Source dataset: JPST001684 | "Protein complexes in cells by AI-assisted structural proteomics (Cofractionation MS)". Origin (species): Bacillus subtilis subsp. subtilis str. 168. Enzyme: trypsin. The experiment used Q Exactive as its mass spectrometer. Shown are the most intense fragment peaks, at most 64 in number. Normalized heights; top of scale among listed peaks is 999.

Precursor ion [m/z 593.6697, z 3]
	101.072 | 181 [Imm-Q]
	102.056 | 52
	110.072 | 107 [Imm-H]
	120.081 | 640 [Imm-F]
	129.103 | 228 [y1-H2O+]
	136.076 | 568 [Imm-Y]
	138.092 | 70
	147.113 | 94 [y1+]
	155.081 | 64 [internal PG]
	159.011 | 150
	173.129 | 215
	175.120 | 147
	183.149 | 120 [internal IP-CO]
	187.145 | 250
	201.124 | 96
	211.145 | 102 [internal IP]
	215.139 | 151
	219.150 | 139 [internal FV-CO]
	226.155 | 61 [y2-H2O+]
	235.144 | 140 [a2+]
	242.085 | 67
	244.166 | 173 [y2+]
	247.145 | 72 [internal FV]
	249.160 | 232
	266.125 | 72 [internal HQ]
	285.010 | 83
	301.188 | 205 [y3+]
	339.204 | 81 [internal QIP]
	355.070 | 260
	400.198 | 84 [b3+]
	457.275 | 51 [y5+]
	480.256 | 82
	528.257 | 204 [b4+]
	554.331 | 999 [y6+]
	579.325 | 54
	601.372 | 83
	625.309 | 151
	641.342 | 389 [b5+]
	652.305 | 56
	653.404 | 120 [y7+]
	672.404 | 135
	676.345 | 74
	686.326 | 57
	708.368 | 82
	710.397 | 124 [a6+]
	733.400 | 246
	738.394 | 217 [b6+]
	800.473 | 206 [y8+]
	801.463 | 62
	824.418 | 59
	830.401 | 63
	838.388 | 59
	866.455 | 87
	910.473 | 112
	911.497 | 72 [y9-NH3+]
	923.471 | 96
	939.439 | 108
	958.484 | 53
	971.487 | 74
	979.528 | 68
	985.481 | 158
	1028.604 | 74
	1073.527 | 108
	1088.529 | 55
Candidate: YVHQIPLQFVPGVGPK (0.99)
Chemical formula: C86H131N21O20 | Precursor mass error: -0.4 ppm | Cleavages seen: 11 of 15 | Observed mass: 1777.987 Da